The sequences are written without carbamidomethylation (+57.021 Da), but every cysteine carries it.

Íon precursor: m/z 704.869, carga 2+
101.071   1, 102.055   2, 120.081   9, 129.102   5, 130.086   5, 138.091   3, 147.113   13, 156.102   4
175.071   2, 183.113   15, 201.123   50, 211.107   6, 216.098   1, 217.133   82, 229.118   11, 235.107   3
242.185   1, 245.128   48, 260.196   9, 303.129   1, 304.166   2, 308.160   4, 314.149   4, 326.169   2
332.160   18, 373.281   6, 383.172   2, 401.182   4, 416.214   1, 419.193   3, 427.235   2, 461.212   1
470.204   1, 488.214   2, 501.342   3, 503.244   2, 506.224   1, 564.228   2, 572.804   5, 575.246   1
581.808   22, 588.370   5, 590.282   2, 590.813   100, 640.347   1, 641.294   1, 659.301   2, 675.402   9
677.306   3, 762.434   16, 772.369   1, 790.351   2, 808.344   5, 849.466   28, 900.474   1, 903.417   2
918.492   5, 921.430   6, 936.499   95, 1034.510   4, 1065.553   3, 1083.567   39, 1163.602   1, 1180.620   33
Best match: EVPFSSSSSQLLK 99%
Chemical formula: C62H101N15O22
Theoretical neutral mass: 1407.7246 Da
Bonds covered: 12 of 12
Protein: Alkylglycerol monooxygenase (AGMO, Q6ZNB7)
Residues: 324-336
Taxon: Homo sapiens
Measured neutral mass: 1407.723 Da
Peaks accounted for: {"y11^2": 590.813, "y9": 936.499, "int. PF-CO": 217.133, "a2": 201.123, "int. PF": 245.128, "y10": 1083.567, "y11": 1180.620, "y8": 849.466, "y11-H2O^2": 581.808, "int. PFS": 332.160, "y7": 762.434, "y1": 147.113, "b2": 229.118, "y2": 260.196, "y6": 675.402, "immonium F": 120.081, "y3": 373.281, "b2-H2O": 211.107, "y1-NH3": 130.086, "y5": 588.370, "y1-H2O": 129.102, "y9-H2O": 918.492, "b3-H2O": 308.160, "int. PFS-H2O": 314.149, "int. FS": 235.107, "int. PFSS": 419.193, "y10-H2O": 1065.553, "y4": 501.342, "a1": 102.055, "b3": 326.169, "int. SS": 175.071, "int. SQ": 216.098, "int. PFSSS": 506.224, "immonium Q": 101.071, "y11-NH3": 1163.602, "int. SSQL": 416.214, "y12^2": 640.347, "y2-H2O": 242.185, "int. SSQ": 303.129}

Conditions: The analysed material came from Homo sapiens. Sample conditions: method: Q Exactive, LC-MS/MS. The digestion used trypsin. The fragmentation method was HCD.